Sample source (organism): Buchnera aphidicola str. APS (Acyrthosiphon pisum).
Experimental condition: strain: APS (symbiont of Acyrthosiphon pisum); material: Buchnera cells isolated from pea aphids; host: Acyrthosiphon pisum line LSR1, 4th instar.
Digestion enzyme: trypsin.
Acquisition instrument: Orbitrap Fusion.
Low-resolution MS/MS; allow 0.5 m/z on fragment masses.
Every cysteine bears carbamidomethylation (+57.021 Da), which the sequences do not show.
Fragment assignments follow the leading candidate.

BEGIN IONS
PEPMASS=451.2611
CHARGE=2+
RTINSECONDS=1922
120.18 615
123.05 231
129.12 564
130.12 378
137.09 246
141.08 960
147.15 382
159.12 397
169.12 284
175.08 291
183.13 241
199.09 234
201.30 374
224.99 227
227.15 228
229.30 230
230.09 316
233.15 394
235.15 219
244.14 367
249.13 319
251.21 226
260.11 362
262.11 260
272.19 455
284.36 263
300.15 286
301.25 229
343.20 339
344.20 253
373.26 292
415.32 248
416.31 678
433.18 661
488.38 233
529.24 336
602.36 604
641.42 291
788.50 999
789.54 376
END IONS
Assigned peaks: y(1) (147.15); y(2) (260.11); y(3) (373.26); y(4) (488.38); y(5) (602.36); y(6) (788.50); b(2) (300.15); b(4) (529.24); y(1)-H2O (129.12); a(2) (272.19); immonium W (159.12); y(6) iso1 (789.54)
Peptide: IWNDIIK
ID confidence: 99%
Modified residues: none
Chemical formula: C43H68N10O11
Monoisotopic mass: 900.5069 Da
Error: +0.8 ppm
Bond coverage: 6 of 6
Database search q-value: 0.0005
Source protein: Alanine--tRNA ligase (alaS, P57483)
Position in protein: 142-148
Order not fixed by the main ion series: none